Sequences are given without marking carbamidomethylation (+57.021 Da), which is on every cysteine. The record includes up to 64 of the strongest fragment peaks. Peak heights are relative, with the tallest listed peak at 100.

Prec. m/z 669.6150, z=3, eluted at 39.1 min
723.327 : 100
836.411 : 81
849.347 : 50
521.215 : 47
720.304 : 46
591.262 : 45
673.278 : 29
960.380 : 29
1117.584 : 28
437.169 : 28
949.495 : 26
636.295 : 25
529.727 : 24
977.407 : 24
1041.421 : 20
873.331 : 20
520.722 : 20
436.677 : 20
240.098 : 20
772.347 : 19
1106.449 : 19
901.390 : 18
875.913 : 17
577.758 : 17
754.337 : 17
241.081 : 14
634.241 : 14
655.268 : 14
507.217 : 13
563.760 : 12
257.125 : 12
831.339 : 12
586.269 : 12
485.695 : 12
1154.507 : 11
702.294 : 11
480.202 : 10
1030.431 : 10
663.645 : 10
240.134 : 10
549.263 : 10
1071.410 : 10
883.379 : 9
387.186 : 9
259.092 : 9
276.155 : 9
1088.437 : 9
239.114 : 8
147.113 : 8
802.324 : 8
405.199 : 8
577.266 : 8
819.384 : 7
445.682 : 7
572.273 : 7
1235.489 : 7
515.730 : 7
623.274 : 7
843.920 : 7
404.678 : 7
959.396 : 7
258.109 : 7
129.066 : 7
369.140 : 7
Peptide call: EKDNADVEEQEEGEEEK - 0.99
Modifications: none
Calculated monoisotopic mass: 2005.8236 Da
Bonds covered: 10 of 16
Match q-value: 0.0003
Source protein: Cargo-transport protein YPP1 (YPP1, P46951)
Protein positions: 472-488
Protein's organism: Saccharomyces cerevisiae
Measured neutral mass: 2005.823 Da
Residues whose order the peaks leave open: E1-D6, G13-E14
Annotation:
723.327 : 100 <?>
836.411 : 81 <?>
849.347 : 50 <y7>
521.215 : 47 <?>
720.304 : 46 <y6>
591.262 : 45 <y5>
673.278 : 29 <b6>
960.380 : 29 <y8-NH3>
1117.584 : 28 <?>
437.169 : 28 <?>
949.495 : 26 <?>
636.295 : 25 <?>
529.727 : 24 <?>
977.407 : 24 <y8>
1041.421 : 20 <?>
873.331 : 20 <?>
520.722 : 20 <?>
436.677 : 20 <?>
240.098 : 20 <?>
772.347 : 19 <b7>
1106.449 : 19 <y9>
901.390 : 18 <b8>
875.913 : 17 <?>
577.758 : 17 <?>
754.337 : 17 <b7-H2O>
241.081 : 14 <?>
634.241 : 14 <?>
655.268 : 14 <b6-H2O>
507.217 : 13 <?>
563.760 : 12 <?>
257.125 : 12 <?>
831.339 : 12 <y7-H2O>
586.269 : 12 <?>
485.695 : 12 <?>
1154.507 : 11 <?>
702.294 : 11 <y6-H2O>
480.202 : 10 <y8-H2O^2>
1030.431 : 10 <b9>
663.645 : 10 <?>
240.134 : 10 <b2-H2O>
549.263 : 10 <?>
1071.410 : 10 <?>
883.379 : 9 <b8-H2O>
387.186 : 9 <y3-H2O>
259.092 : 9 <?>
276.155 : 9 <y2>
1088.437 : 9 <y9-H2O>
239.114 : 8 <?>
147.113 : 8 <y1>
802.324 : 8 <?>
405.199 : 8 <y3>
577.266 : 8 <?>
819.384 : 7 <?>
445.682 : 7 <?>
572.273 : 7 <?>
1235.489 : 7 <y10>
515.730 : 7 <?>
623.274 : 7 <?>
843.920 : 7 <?>
404.678 : 7 <?>
959.396 : 7 <y8-H2O>
258.109 : 7 <?>
129.066 : 7 <?>
369.140 : 7 <?>
Further peaks fit a co-eluting peptide: QQPHHM[Oxidation]DPAIISSSNSNK/3 at m/z 669.65, with 257.125 [b2], 549.263 [y5], 636.295 [y6], 723.327 [y7], 836.411 [y8], 949.495 [y9], 1117.584 [y11]

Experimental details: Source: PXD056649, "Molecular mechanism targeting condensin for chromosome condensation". Taxonomy: Saccharomyces cerevisiae. Recorded for this sample: material: recombinant full-length Sgo1 with condensin holo-complex; treatment: BS3 crosslinking; extract: gel band, GluC then trypsin digest. The peptides result from digestion with trypsin. Acquired on Orbitrap Fusion Lumos.